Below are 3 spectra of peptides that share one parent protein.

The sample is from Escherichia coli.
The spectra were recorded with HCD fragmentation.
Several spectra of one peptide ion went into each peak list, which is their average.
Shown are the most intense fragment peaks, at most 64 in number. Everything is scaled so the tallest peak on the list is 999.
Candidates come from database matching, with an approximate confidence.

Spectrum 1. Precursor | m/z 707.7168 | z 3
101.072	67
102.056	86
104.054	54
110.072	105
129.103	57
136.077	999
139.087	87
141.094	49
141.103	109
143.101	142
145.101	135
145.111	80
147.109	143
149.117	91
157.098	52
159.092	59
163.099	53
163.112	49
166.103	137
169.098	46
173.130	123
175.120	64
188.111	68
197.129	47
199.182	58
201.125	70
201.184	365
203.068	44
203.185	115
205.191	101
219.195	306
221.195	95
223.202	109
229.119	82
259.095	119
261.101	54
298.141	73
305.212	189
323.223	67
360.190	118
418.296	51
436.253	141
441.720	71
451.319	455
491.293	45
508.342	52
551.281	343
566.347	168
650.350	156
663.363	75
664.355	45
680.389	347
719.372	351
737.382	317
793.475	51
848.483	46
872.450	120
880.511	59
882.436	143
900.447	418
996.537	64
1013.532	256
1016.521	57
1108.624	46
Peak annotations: 451.32 y1, 566.35 y2, 680.39 y3, 793.48 y4, 880.51 y5, 1108.62 y7, 436.25 b1, 551.28 b2, 650.35 b3, 737.38 b4, 900.45 b5, 1013.53 b6, 663.36 y3-NH3, 719.37 b4-H2O, 882.44 b5-H2O, 872.45 a5, 173.13 SL-CO internal, 201.13 SL internal, 203.07 DS internal, 229.12 LD internal, 104.05 immonium M, 136.08 immonium Y, 305.21 whole tag, 664.36 y3-NH3 isotope
Best match: [+304.2054]-MDVSYLLDSLNDK[+304.2054] (0.99)

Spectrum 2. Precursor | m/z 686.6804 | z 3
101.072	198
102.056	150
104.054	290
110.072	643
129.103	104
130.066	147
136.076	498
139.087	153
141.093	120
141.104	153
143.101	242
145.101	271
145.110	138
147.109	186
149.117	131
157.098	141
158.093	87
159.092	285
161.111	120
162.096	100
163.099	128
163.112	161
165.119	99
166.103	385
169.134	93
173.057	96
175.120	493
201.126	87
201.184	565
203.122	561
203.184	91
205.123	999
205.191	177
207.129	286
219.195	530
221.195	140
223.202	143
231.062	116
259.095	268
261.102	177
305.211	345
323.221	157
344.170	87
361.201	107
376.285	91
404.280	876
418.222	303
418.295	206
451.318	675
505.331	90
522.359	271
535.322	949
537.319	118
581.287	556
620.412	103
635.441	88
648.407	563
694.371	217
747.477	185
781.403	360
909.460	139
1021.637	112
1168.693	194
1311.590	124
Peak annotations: 175.12 y1, 361.20 y2, 418.22 y3, 581.29 y4, 694.37 y5, 781.40 y6, 909.46 y7, 404.28 b1, 535.32 b2, 648.41 b3, 747.48 b4, 158.09 y1-NH3, 344.17 y2-NH3, 376.29 a1, 620.41 a3, 101.07 immonium Q, 104.05 immonium M, 136.08 immonium Y, 159.09 immonium W, 305.21 whole tag
Best match: [+304.2054]-VMIVGDDDQSIYGWR (0.99)

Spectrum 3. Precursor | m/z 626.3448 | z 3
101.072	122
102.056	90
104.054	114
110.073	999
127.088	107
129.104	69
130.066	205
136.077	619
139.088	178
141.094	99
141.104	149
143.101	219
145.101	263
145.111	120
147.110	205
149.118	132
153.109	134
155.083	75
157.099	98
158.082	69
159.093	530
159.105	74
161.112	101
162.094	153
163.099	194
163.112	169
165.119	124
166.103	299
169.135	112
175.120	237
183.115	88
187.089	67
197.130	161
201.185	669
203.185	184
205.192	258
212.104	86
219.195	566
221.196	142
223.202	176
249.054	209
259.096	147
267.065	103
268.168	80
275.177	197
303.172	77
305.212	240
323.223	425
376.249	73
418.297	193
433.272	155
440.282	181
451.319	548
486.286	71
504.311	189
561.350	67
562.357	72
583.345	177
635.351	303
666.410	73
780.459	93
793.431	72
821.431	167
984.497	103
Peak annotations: 451.32 y1, 666.41 y3, 780.46 y4, 433.27 b1, 504.31 b2, 635.35 b3, 821.43 b4, 984.50 b5, 562.36 y2-NH3, 793.43 a4, 101.07 immonium Q, 104.05 immonium M, 136.08 immonium Y, 159.09 immonium W, 305.21 whole tag
Best match: [+304.2054]-QAMWYINSQK[+304.2054] (0.99)

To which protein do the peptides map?
DNA helicase II (uvrD, P03018).

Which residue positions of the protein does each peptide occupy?
MDVSYLLDSLNDK (1-13), QAMWYINSQK (141-150), VMIVGDDDQSIYGWR (243-257).

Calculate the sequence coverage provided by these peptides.
Out of 720 residues, 38; that is 5%.